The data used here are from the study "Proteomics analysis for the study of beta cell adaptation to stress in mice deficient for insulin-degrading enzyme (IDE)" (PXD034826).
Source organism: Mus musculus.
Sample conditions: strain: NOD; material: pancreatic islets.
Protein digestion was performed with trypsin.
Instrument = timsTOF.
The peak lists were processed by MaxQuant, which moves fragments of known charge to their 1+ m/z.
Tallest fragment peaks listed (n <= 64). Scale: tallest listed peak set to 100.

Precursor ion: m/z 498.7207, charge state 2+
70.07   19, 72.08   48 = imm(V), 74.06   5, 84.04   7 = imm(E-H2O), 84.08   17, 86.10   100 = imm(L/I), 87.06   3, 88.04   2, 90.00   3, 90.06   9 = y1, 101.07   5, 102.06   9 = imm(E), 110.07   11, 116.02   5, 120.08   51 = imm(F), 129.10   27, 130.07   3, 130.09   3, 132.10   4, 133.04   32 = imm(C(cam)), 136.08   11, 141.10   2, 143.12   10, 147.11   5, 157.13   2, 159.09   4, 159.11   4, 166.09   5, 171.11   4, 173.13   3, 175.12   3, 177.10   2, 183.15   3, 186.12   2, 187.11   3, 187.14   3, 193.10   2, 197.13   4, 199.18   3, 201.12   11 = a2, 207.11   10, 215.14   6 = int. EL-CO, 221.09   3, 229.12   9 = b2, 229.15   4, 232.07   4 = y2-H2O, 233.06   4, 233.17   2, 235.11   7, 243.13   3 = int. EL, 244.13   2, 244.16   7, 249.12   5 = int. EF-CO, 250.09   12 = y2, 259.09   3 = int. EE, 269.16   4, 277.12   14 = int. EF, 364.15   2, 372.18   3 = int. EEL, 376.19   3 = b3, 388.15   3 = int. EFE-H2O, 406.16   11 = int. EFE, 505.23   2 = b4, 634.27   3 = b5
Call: VEFEELC(cam)A (0.65)